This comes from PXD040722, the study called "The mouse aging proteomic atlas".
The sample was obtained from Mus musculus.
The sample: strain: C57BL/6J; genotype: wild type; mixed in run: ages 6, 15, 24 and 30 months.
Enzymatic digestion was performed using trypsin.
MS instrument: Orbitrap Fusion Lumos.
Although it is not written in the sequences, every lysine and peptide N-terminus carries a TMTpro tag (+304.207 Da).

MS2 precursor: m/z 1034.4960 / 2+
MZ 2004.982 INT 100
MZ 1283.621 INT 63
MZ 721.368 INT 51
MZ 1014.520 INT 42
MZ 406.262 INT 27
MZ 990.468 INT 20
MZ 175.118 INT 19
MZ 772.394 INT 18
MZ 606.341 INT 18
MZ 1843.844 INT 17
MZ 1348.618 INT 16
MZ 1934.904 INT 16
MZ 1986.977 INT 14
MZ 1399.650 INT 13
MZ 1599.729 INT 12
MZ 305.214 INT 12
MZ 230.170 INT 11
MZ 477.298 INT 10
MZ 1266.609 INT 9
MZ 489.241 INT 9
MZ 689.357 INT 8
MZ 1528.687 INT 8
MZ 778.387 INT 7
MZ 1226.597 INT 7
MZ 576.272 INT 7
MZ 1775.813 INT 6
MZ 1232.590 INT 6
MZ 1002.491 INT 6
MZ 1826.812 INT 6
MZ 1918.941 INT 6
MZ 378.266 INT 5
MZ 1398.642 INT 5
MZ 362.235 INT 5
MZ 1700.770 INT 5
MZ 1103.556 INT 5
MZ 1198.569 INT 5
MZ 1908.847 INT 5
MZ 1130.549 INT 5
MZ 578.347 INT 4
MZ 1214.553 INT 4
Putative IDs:
- TAEDGPDLEM[+15.9949]LSGQER 0.99
Modifications: oxidation on M10; Elemental formula: C78[13C]7H139N21[15N]2O34S; Theoretical neutral mass: 2066.9751 Da; Mass error: +1.1 ppm; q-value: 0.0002; Protein's organism: Mus musculus; Observed mass: 2066.977 Da; Stretches of unproven order: P6-D7, G13-E15
Fragment ions: 175.118 is y1 | 489.241 is y4 | 576.272 is y5 | 689.357 is y6 | 406.262 is b1 | 477.298 is b2 | 606.341 is b3 | 721.368 is b4 | 778.387 is b5 | 990.468 is b7 | 1103.556 is b8 | 1232.590 is b9 | 772.394 is y7-CH4SO | 1014.520 is y9-CH4SO | 1226.597 is y11-CH4SO | 1283.621 is y12-CH4SO | 1398.642 is y13-CH4SO | 378.266 is a1 | 578.347 is a3 | 1002.491 is precursor-CH4SO++ | 305.214 is whole tag